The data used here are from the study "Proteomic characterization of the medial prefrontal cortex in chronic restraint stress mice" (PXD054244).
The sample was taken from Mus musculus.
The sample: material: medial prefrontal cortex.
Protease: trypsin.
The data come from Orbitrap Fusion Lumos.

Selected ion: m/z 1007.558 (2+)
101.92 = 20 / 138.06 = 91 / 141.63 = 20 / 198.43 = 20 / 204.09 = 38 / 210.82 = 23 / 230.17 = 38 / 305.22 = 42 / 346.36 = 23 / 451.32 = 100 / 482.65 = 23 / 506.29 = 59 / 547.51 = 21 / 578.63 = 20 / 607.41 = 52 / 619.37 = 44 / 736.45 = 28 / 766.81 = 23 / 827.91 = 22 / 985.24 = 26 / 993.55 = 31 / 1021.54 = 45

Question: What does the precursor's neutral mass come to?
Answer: The calculation (m/z − 1.00728) × 2 returns 2013.101 Da.

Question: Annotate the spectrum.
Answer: 451.32 y1 +K[TMTpro], 607.41 y3 +GV, 736.45 y4 +E, 993.55 y6 +EQ, 506.29 b2 +[TMTpro]-SN, 619.37 b3 +I, 1021.54 b7, 305.22 intact tag

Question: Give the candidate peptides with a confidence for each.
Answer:
  [TMTpro]-SNISSLDEQEGVK[TMTpro] (0.99)

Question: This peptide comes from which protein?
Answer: Gamma-glutamylcyclotransferase (Ggct, Q9D7X8), residues 89 to 101.

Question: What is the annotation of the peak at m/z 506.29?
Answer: Assignment for m/z 506.29: b2, i.e. the first 2 residues (SN), charge 1+.

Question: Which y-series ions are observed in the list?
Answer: y1, y3, y4 and y6.

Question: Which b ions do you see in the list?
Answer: b2, b3 and b7.